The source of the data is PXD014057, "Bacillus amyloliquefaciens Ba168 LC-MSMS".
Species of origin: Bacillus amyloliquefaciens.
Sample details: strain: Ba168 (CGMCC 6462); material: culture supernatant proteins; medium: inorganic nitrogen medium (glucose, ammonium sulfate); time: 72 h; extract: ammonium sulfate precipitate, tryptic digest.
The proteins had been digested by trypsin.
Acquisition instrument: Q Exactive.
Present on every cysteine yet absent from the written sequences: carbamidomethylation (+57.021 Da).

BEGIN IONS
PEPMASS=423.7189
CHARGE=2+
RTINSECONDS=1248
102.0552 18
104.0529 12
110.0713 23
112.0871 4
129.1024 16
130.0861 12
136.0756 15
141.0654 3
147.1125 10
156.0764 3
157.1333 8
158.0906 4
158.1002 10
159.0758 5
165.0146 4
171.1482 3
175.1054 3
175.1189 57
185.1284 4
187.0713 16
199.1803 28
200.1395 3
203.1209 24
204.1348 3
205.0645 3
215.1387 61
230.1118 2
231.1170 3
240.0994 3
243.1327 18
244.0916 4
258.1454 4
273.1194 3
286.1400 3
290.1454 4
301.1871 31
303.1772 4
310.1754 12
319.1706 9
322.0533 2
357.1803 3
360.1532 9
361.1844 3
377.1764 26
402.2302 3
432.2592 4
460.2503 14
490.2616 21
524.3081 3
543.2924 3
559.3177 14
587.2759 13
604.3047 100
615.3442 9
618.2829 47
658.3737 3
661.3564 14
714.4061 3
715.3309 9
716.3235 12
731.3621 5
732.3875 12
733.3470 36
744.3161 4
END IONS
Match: LENLSDR - 99%
Theoretical neutral mass: 845.4243 Da; Precursor mass error: -1.2 ppm; Cleavages seen: 6 of 6; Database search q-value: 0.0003; Taxon: Bacillus amyloliquefaciens
Annotated peaks: 102.06 Imm-E; 112.09 Imm-R-NH3; 158.09 y1-NH3; 175.12 y1; 215.14 a2; 243.13 b2; 244.09 internal-EN; 273.12 y2-NH3; 290.15 y2; 357.18 b3; 360.15 y3-NH3; 377.18 y3; 490.26 y4; 587.28 y5-NH3; 604.30 y5; 715.33 y6-H2O; 716.32 y6-NH3; 733.35 y6